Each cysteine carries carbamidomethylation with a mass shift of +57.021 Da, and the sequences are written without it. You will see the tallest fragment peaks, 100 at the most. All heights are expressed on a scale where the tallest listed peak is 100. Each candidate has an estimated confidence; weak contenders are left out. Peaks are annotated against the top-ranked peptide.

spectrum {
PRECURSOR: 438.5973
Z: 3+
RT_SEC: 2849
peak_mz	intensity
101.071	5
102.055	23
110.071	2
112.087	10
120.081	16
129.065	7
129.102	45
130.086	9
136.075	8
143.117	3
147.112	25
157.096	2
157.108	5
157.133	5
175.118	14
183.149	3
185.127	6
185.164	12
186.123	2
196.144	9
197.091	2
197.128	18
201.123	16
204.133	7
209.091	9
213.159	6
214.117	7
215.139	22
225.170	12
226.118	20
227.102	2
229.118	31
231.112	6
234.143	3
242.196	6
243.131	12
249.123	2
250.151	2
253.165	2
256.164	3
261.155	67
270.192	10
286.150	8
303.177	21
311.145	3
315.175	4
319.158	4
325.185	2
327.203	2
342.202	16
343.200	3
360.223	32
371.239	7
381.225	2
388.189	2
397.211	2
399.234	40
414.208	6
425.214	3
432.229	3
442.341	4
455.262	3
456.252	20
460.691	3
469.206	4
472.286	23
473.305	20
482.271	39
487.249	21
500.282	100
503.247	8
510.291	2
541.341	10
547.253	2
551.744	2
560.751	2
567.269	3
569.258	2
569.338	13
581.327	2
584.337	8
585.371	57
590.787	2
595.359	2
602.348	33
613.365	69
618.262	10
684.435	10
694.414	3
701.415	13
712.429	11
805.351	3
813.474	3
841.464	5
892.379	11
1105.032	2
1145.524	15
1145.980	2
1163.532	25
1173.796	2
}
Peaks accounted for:
- y1, 147.112
- y2, 261.155
- y3, 360.223
- y4, 473.305
- y5, 602.348
- y6, 701.415
- b2, 270.192
- b3, 399.234
- b4, 500.282
- b5, 613.365
- b6, 712.429
- b7, 841.464
- b10^2+, 584.337
- y1-H2O, 129.102
- y1-NH3, 130.086
- y3-NH3, 343.200
- y6-H2O^2+, 342.202
- b2-NH3, 253.165
- b3-H2O, 381.225
- b4-H2O, 482.271
- b5-H2O, 595.359
- b6-H2O, 694.414
- a2, 242.196
- a3, 371.239
- a4, 472.286
- a5, 585.371
- a6, 684.435
- a7, 813.474
- int(IV-CO), 185.164
- int(VN-CO), 186.123
- int(TI-H2O), 197.128
- int(VE-CO), 201.123
- int(IV), 213.159
- int(VN), 214.117
- int(TI), 215.139
- int(VE), 229.118
- int(IE), 243.131
- int(IVN), 327.203
- immonium E, 102.055
- immonium R-NH3, 112.087
Sequence: RIETIVEIVNK [99%]
Explained intensity: 68%
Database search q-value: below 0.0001
Protein: AMP-dependent synthetase/ligase domain-containing protein (HMPREF9195_02196, A0AA87NNZ4)
Location: 537-547

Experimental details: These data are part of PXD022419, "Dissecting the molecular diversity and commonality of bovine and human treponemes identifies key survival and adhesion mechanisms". Experimental condition: material: cell pellet. For digestion, trypsin was used. Measured on Q Exactive.